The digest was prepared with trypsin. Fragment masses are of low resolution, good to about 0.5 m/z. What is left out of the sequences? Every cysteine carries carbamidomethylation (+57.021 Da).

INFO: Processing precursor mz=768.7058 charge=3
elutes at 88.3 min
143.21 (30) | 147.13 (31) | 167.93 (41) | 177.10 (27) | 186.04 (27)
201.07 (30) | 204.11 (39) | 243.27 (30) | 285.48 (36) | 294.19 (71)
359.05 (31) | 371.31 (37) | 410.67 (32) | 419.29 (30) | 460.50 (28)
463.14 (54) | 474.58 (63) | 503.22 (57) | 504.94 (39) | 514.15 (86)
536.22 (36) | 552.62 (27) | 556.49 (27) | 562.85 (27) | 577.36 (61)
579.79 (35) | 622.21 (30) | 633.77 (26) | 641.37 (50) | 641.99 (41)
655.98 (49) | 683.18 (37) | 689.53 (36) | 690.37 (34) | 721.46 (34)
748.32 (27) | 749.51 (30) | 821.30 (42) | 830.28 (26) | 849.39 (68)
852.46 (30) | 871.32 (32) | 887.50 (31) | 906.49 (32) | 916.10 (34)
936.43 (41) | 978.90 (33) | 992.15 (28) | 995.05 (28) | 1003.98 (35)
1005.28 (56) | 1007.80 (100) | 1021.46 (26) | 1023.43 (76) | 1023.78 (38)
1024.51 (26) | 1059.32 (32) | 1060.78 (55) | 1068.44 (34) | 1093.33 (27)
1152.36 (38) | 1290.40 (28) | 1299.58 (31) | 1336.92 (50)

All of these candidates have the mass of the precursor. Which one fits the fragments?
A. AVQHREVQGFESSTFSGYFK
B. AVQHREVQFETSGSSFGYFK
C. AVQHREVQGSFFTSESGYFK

A, AVQHREVQGFESSTFSGYFK. Matched b and y ions by option: 16 for A, 7 for B and 10 for C.

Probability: 0.99
Marked peaks: 514.15 (y4) | 1023.43 (y9) | 294.19 (y2) | 849.39 (y7) | 503.22 (b9^2+) | 641.37 (b11^2+) | 936.43 (y8) | 1152.36 (y10 or b10) | 721.46 (b6) | 410.67 (b7^2+) | 147.13 (y1) | 1299.58 (y11) | 143.21 (a2) | 419.29 (b4-17) | 852.46 (b15^2+) | 748.32 (y6)